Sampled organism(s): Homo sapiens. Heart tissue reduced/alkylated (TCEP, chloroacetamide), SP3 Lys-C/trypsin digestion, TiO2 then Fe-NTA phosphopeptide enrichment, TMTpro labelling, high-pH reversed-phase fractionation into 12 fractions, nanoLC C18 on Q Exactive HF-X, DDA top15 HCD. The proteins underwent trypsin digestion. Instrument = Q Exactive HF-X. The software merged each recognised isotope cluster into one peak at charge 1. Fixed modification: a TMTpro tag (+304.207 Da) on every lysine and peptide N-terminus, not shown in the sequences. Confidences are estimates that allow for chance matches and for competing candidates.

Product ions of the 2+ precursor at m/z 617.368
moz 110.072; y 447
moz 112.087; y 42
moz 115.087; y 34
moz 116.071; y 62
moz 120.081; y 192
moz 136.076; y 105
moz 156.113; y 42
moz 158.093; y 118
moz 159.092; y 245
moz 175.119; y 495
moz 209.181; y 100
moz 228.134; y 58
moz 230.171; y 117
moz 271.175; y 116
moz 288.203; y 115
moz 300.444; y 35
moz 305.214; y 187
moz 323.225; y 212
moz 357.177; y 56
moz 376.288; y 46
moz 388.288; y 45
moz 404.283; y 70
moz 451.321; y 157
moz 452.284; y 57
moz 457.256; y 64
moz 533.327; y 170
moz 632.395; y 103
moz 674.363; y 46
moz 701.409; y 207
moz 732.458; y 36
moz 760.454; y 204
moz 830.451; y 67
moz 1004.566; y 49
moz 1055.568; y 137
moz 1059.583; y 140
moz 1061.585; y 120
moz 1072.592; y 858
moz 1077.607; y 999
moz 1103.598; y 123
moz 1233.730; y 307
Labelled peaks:
m/z 112.09: Imm-R-NH3
m/z 158.09: y1-NH3
m/z 159.09: Imm-W
m/z 175.12: y1
m/z 271.18: y2-NH3
m/z 288.20: y2
m/z 305.21: cleaved tag
m/z 357.18: internal-EVQ
m/z 376.29: a1
m/z 404.28: b1
m/z 457.26: y3-NH3
m/z 533.33: b2
m/z 632.40: b3
m/z 701.41: y5
m/z 732.46: a4
m/z 760.45: b4
m/z 830.45: y6
m/z 1233.73: p
Assignment: VEVQWLR
Estimated probability: 0.99
Other contenders: none close
Formula: C51[13C]7H93N13[15N]2O14; Backbone bonds with an ion: 6 of 6; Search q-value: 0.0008; Taxon: Homo sapiens; Residues whose order the peaks leave open: none